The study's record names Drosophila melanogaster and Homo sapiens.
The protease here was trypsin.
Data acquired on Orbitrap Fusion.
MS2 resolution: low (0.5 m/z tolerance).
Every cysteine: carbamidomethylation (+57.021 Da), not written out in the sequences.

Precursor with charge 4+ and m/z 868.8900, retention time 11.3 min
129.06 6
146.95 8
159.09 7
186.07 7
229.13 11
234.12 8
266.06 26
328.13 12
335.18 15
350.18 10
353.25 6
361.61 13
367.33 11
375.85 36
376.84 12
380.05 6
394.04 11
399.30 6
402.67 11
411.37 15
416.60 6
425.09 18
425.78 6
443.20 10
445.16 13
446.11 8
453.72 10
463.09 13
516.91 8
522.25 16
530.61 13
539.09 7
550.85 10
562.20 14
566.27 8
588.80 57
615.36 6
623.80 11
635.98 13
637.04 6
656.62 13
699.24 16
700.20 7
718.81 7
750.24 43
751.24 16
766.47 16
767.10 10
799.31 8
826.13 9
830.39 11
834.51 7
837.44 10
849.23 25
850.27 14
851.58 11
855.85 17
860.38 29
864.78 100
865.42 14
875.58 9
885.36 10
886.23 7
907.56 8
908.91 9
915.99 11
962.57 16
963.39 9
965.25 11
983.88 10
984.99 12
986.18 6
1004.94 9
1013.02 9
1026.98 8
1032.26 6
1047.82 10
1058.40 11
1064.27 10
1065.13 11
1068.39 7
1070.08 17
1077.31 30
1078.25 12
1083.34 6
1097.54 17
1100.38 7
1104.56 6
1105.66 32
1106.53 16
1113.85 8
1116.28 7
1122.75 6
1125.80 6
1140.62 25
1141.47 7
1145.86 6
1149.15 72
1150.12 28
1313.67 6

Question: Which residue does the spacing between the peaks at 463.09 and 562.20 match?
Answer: The peaks are 99.11 apart, matching valine (V) with residue mass 99.07.

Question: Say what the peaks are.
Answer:
m/z 146.95: y1
m/z 234.12: y2
m/z 335.18: y3
m/z 463.09: y4
m/z 562.20: y5
m/z 699.24: y6
m/z 350.18: y6^2
m/z 885.36: y7
m/z 443.20: y7^2
m/z 1100.38: y9
m/z 550.85: y9^2
m/z 915.99: y16^2
m/z 1013.02: y18^2
m/z 1105.66: y21^2
m/z 1149.15: y22^2
m/z 766.47: y22^3
m/z 837.44: y24^3
m/z 875.58: y26^3
m/z 1070.08: y31^3
m/z 266.06: b2
m/z 394.04: b3
m/z 522.25: b4
m/z 750.24: b6
m/z 375.85: b6^2
m/z 849.23: b7
m/z 425.09: b7^2
m/z 453.72: b8^2
m/z 1077.31: b10
m/z 539.09: b10^2
m/z 588.80: b11^2
m/z 865.42: b18^2
m/z 1065.13: b22^2
m/z 129.06: y1-H2O
m/z 159.09: Imm-W
m/z 700.20: y6 13C
m/z 751.24: b6 13C
m/z 850.27: b7 13C
m/z 1078.25: b10 13C

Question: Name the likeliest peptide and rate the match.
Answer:
1. HQQQNNVGGNVSGGAGHSNGNNDENTWHVQTSK: high, 99%

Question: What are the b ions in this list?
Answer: b2, b3, b4, b6, b7, b8, b10, b11, b18 and b22.

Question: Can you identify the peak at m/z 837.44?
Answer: The peak at m/z 837.44 is the ion y24^3, which here means the last 24 residues (NVSGGAGHSNGNNDENTWHVQTSK), charge 3+.

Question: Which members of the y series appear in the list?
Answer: y1, y2, y3, y4, y5, y6, y7, y9, y16, y18, y21, y22, y24, y26 and y31.

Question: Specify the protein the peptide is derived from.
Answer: Eukaryotic translation initiation factor 4G1, isoform B (eIF4G1, A8DZ29, Drosophila melanogaster), residues 1331 to 1363.